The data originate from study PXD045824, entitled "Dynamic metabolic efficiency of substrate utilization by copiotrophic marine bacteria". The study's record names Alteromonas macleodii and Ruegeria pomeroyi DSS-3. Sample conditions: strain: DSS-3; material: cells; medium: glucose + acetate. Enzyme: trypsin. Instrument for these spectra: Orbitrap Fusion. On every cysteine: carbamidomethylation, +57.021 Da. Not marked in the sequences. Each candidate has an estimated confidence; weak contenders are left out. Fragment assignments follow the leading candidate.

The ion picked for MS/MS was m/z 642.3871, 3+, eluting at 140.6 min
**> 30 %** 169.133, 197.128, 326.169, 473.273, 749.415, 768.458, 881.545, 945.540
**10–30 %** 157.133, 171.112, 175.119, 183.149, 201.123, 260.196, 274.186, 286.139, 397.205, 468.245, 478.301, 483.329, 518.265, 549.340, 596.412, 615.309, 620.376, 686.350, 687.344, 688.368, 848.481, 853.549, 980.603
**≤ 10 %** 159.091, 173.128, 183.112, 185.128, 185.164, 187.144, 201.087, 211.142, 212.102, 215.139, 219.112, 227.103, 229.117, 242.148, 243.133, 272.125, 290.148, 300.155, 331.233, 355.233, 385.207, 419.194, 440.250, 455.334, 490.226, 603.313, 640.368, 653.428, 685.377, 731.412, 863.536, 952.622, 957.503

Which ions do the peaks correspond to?
y2 +LK = 260.196; y3 +A = 331.233; y4 +F = 478.301; y5 +A = 549.340; y6 +A = 620.376; y7 +E = 749.415; y8 +V = 848.481; y9 +P = 945.540; y9++ = 473.273; b5 = 483.329; b6 +I = 596.412; b7 +G = 653.428; b8 +D = 768.458; b9 +L = 881.545; b10 +V = 980.603; y7-H2O = 731.412; b9-H2O = 863.536; a5 = 455.334; a9 = 853.549; a10 = 952.622; internal LA-CO = 157.133; internal VP-CO = 169.133; internal GL = 171.112; internal LA = 185.128; internal VP = 197.128; internal EA = 201.087; internal DL-CO = 201.123; internal AF = 219.112; internal DL = 229.117; internal LAG = 242.148; internal EAA = 272.125; internal IGD = 286.139; internal AAF = 290.148; internal VEA = 300.155; internal PVE = 326.169; internal LAGL = 355.233; internal GDLV = 385.207; internal PVEA = 397.205; internal EAAF = 419.194; internal PVEAA = 468.245; internal PVEAAF = 615.309

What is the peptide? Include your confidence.
KLAGLIGDLVPVEAAFALK (secure, 99%)

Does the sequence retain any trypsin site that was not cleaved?
missed=1; after K1.

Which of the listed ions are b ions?
b5, b6, b7, b8, b9 and b10.